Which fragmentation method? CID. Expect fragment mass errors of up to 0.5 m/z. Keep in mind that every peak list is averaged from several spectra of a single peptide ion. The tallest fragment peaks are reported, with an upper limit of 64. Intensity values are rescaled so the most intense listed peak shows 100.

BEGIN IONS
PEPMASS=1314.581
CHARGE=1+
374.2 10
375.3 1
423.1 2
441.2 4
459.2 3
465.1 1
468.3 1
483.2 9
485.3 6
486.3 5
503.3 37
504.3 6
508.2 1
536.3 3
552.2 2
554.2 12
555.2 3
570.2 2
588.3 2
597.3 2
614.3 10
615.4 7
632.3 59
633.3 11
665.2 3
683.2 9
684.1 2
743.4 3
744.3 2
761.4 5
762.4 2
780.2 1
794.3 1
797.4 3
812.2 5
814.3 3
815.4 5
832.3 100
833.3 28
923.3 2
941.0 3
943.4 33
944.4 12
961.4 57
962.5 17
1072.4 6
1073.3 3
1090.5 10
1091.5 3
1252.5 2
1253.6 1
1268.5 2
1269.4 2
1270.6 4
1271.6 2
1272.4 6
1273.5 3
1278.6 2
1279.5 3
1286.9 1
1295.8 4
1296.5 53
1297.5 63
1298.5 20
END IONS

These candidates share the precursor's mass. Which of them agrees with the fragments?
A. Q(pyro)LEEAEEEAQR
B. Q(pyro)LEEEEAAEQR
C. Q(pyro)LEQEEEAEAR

A
Matched b and y ions by option: 12 for A, 6 for B and 4 for C.

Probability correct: 0.99
Interpreted peaks:
374.2 → y3
375.3 → y3 iso1
483.2 → b4
503.3 → y4
504.3 → y4 iso1
554.2 → b5
555.2 → b5 iso1
614.3 → y5-H2O
632.3 → y5
633.3 → y5 iso1
683.2 → b6
684.1 → b6 iso1
832.3 → y7
833.3 → y7 iso1
943.4 → y8-H2O
944.4 → y8-H2O iso1
961.4 → y8
962.5 → y8 iso1
1090.5 → y9
1091.5 → y9 iso1
1296.5 → precursor-H2O
1297.5 → precursor-NH3